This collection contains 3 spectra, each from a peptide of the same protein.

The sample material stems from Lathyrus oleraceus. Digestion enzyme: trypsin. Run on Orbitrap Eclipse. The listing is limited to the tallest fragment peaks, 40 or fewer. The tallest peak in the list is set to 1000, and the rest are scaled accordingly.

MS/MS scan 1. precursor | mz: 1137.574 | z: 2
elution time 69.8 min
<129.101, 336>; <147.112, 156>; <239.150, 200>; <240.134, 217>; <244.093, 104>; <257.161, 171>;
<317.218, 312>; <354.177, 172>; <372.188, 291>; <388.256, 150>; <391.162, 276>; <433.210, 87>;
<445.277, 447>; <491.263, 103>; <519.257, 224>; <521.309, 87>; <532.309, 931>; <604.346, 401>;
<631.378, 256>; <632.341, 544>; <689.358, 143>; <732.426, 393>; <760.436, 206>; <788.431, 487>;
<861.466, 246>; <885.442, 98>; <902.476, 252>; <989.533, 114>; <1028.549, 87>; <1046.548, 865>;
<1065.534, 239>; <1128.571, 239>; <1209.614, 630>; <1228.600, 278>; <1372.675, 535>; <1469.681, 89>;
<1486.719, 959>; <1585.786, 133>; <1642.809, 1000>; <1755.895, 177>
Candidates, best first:
1) KQDFIGVNYYGQETVSGAGLK | 0.99
Marked peaks:
147.11 → y1
317.22 → y3
388.26 → y4
445.28 → y5
532.31 → y6
631.38 → y7
732.43 → y8
861.47 → y9
989.53 → y10
1046.55 → y11
1209.61 → y12
1372.68 → y13
1486.72 → y14
1585.79 → y15
1642.81 → y16
1755.90 → y17
257.16 → b2
372.19 → b3
519.26 → b4
632.34 → b5
689.36 → b6
788.43 → b7
902.48 → b8
1065.53 → b9
1228.60 → b10
129.10 → y1-H2O
1469.68 → y14-NH3
239.15 → b2-H2O
240.13 → b2-NH3
354.18 → b3-H2O
885.44 → b8-NH3
491.26 → a4
604.35 → a5
760.44 → a7
1128.57 → precursor-H2O++
244.09 → internal-QD
391.16 → internal-QDF
433.21 → internal-DFIG

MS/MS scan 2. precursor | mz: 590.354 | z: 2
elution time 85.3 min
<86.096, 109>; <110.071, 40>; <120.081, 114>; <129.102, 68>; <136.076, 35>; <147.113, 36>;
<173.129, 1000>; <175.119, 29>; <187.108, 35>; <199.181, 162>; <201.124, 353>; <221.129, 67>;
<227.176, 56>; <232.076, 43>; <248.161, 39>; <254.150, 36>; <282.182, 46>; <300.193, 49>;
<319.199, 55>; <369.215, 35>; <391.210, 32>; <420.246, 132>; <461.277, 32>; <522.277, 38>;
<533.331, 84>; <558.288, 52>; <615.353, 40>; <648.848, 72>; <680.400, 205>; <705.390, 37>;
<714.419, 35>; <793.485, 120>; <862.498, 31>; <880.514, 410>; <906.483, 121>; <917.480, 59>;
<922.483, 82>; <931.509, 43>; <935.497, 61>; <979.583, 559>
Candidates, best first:
1) TVVSLFLTATK | 0.99
Marked peaks:
147.11 → y1
248.16 → y2
319.20 → y3
420.25 → y4
533.33 → y5
680.40 → y6
793.49 → y7
880.51 → y8
979.58 → y9
201.12 → b2
300.19 → b3
129.10 → y1-H2O
862.50 → y8-H2O
282.18 → b3-H2O
369.22 → b4-H2O
173.13 → a2
187.11 → internal-VS
461.28 → internal-SLFL
86.10 → imm L/I
120.08 → imm F

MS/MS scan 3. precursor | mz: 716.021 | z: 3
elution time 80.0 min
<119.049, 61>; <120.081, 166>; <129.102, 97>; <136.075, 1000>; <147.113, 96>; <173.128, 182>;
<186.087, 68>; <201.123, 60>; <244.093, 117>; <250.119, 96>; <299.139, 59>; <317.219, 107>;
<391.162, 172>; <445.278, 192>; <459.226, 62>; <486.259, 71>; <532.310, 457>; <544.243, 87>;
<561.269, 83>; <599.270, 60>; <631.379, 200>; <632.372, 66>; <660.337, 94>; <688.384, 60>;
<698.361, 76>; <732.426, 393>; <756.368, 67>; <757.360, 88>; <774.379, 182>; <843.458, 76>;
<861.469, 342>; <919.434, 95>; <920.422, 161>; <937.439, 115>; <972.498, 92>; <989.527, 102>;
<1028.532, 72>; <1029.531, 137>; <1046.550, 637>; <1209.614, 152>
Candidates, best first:
1) QDFIGVNYYGQETVSGAGLK | 0.99
Marked peaks:
147.11 → y1
317.22 → y3
445.28 → y5
532.31 → y6
631.38 → y7
732.43 → y8
861.47 → y9
989.53 → y10
1046.55 → y11
1209.61 → y12
244.09 → b2
391.16 → b3
561.27 → b5
660.34 → b6
774.38 → b7
937.44 → b8
129.10 → y1-H2O
843.46 → y9-H2O
972.50 → y10-NH3
486.26 → y10-H2O++
1028.53 → y11-H2O
1029.53 → y11-NH3
544.24 → b5-NH3
756.37 → b7-H2O
757.36 → b7-NH3
919.43 → b8-H2O
920.42 → b8-NH3
173.13 → internal-TV-CO
186.09 → internal-GQ
201.12 → internal-TV
120.08 → imm F
136.08 → imm Y

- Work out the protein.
  Beta-glucosidase-like sfr2 (KIW84_040807, A0A9D4X830, Pisum sativum).

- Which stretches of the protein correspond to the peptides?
  TVVSLFLTATK (2-12), KQDFIGVNYYGQETVSGAGLK (389-409), QDFIGVNYYGQETVSGAGLK (390-409).

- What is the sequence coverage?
  The covered part amounts to 32 of 630 residues (5%).